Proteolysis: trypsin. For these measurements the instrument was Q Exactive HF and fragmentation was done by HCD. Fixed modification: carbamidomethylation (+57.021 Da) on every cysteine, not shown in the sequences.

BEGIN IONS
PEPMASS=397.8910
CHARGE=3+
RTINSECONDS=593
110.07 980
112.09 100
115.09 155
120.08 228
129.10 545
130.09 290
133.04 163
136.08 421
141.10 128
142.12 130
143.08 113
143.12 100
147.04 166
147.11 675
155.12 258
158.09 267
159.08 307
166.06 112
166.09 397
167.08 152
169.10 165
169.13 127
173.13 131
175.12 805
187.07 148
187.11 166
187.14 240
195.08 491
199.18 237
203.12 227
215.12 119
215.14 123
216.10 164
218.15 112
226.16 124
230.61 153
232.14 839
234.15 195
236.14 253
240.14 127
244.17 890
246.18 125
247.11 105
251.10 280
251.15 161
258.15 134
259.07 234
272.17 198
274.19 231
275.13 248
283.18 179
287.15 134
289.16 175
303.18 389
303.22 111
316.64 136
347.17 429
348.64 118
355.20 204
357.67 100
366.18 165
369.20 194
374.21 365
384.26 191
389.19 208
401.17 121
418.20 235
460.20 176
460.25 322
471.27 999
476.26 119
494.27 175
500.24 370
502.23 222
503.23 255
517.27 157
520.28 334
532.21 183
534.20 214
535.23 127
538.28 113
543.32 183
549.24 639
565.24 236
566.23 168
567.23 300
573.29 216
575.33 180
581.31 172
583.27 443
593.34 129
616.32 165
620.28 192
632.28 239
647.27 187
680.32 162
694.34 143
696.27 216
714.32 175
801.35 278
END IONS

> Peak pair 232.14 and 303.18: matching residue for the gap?
Between the peaks lies a gap of 71.04, matching alanine (A), for which the residue mass is 71.04.

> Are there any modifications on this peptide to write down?
No, there is none to report.

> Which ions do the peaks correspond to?
y1 +R 175.12, y2 +G 232.14, y3 +A 303.18, y4 +A 374.21, y5 +P 471.27, y5 2+ 236.14, b2 +AA 143.08, b5 +IHT 494.27, b6 +V 593.34, y1-NH3 158.09, y2-NH3 215.12, b5-H2O 476.26, b6-H2O 575.33, a2 115.09, int(PAA) 240.14, immonium H 110.07, immonium R-NH3 112.09

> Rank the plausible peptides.
AAIHTVQPAAGR
Match probability: 0.99

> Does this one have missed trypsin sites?
The peptide contains none.

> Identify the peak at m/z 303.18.
The peak at m/z 303.18 comes from y3, that is, the last 3 residues (AGR), charge 1+.

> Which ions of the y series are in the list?
y1, y2, y3, y4 and y5.